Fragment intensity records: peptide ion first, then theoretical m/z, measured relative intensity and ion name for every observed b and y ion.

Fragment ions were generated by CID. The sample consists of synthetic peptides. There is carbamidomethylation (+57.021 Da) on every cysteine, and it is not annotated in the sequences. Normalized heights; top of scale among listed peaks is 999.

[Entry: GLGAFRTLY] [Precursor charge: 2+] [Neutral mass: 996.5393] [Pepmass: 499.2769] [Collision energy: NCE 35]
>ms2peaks
171.11[124] "b2+",182.08[349] "y1+",228.13[107] "b3+",
295.17[50] "y2+",299.17[217] "b4+",301.67[1] "b6++",
350.19[7] "y5++",352.20[7] "b7++",385.71[42] "y6++",
396.21[39] "y3+",408.74[507] "b8++",414.22[266] "y7++",
446.24[91] "b5+",470.77[21] "y8++",552.31[204] "y4+",
602.34[139] "b6+",699.38[764] "y5+",703.39[113] "b7+",
770.42[89] "y6+",816.47[999] "b8+",827.44[792] "y7+"
//

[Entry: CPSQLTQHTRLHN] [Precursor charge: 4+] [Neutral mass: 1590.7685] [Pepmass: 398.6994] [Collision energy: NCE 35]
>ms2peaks
133.06[59] "y1+",180.44[6] "y4+++",192.11[1] "y3++",
214.12[32] "y5+++",258.09[37] "b2+",259.81[11] "y6+++",
270.12[50] "y2+",270.16[50] "y4++",302.49[47] "y7+++",
336.18[187] "y8+++",345.12[108] "b3+",373.87[111] "y9+++",
383.20[207] "y3+",389.21[554] "y6++",416.56[20] "y10+++",
445.57[237] "y11+++",453.24[304] "y7++",473.18[316] "b4+",
476.72[67] "b8++",477.92[187] "y12+++",487.25[225] "b12+++",
503.76[999] "y8++",527.24[22] "b9++",539.30[64] "y4+",
560.30[275] "y9++",586.27[107] "b5+",605.29[8] "b10++",
624.33[17] "y10++",640.35[27] "y5+",661.84[3] "b11++",
687.31[3] "b6+",716.38[1] "y12++",730.36[2] "b12++",
777.41[11] "y6+",815.37[2] "b7+"
//

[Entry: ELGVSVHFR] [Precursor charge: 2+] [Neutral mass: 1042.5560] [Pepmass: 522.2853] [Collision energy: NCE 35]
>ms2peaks
175.12[36] "y1+",243.13[56] "b2+",279.66[7] "y4++",
300.16[65] "b3+",322.19[165] "y2+",323.18[88] "y5++",
372.71[44] "y6++",399.22[73] "b4+",401.22[560] "y7++",
457.76[189] "y8++",459.25[336] "y3+",486.26[24] "b5+",
558.31[159] "y4+",585.32[20] "b6+",645.35[999] "y5+",
722.38[69] "b7+",744.42[61] "y6+",801.44[447] "y7+",
869.45[27] "b8+",914.52[1] "y8+"
//

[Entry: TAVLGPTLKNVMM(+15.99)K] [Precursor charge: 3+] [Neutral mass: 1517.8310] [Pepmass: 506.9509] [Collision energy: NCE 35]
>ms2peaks
147.11[1] "y1+",173.09[91] "b2+",213.10[12] "y3++",
272.16[86] "b3+",294.15[7] "y2+",383.70[5] "y6++",
385.24[39] "b4+",425.19[5] "y3+",440.24[6] "y7++",
441.28[5] "b9++",442.27[17] "b5+",498.30[45] "b10++",
524.26[3] "y4+",539.29[20] "y9++",539.32[20] "b6+",
567.80[294] "y10++",624.35[500] "y11++",638.30[24] "y5+",
673.88[999] "y12++",709.40[47] "y13++",753.45[4] "b8+",
766.40[2] "y6+",881.55[2] "b9+",995.59[1] "b10+",
1225.70[1] "b12+"
//

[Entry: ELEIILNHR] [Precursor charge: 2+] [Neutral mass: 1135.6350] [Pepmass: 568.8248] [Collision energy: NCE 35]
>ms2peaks
175.12[39] "y1+",243.13[132] "b2+",270.16[8] "y4++",
312.18[120] "y2+",326.70[79] "y5++",372.18[244] "b3+",
383.24[103] "y6++",426.22[467] "y3+",447.76[271] "y7++",
481.77[1] "b8++",485.26[187] "b4+",504.30[140] "y8++",
539.30[914] "y4+",598.34[130] "b5+",652.39[999] "y5+",
711.43[60] "b6+",765.47[452] "y6+",825.47[20] "b7+",
894.52[258] "y7+",962.53[56] "b8+",1007.60[3] "y8+"
//

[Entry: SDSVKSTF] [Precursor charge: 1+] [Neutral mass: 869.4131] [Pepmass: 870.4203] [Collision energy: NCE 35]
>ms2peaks
267.13[8] "y2+",290.10[90] "b3+",354.17[5] "y3+",
389.17[366] "b4+",482.26[656] "y4+",517.26[278] "b5+",
581.33[167] "y5+",604.29[999] "b6+",668.36[767] "y6+",
705.34[962] "b7+",783.39[16] "y7+"
//

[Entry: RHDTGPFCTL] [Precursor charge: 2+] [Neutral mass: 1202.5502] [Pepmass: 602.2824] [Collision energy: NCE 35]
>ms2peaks
233.15[147] "y2+",284.14[135] "b5++",294.17[140] "b2+",
332.66[40] "b6++",393.18[232] "y3+",406.20[326] "b7++",
409.19[285] "b3+",486.21[830] "b8++",510.24[305] "b4+",
524.23[50] "y9++",536.74[999] "b9++",540.25[110] "y4+",
567.26[289] "b5+",637.30[175] "y5+",664.32[60] "b6+",
694.32[204] "y6+",795.37[204] "y7+",811.38[786] "b7+",
910.40[179] "y8+",971.42[377] "b8+",1047.46[10] "y9+",
1072.46[18] "b9+"
//

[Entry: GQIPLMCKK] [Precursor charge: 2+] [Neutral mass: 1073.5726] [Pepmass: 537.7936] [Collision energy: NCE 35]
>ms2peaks
186.09[248] "b2+",275.21[7] "y2+",299.17[98] "b3+",
340.19[3] "y5++",388.71[90] "y6++",396.22[5] "b4+",
435.24[25] "y3+",445.25[172] "y7++",464.74[11] "b8++",
509.28[20] "y8++",509.31[20] "b5+",566.28[30] "y4+",
640.35[15] "b6+",679.36[25] "y5+",776.42[999] "y6+",
800.38[15] "b7+",889.50[79] "y7+",928.47[28] "b8+"
//

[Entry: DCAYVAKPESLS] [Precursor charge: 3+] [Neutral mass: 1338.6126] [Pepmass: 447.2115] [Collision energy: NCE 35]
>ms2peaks
219.13[23] "y2+",276.06[344] "b2+",306.17[9] "y3+",
330.68[38] "y6++",347.10[73] "b3+",366.20[39] "y7++",
415.73[242] "y8++",435.21[999] "y4+",453.21[7] "b8++",
497.27[92] "y9++",510.17[89] "b4+",532.26[72] "y5+",
561.25[78] "b10++",609.23[134] "b5+",612.80[44] "y11++",
617.79[96] "b11++",660.36[35] "y6+",680.27[65] "b6+",
731.39[55] "y7+",808.37[25] "b7+",830.46[21] "y8+",
993.53[9] "y9+",1121.49[26] "b10+"
//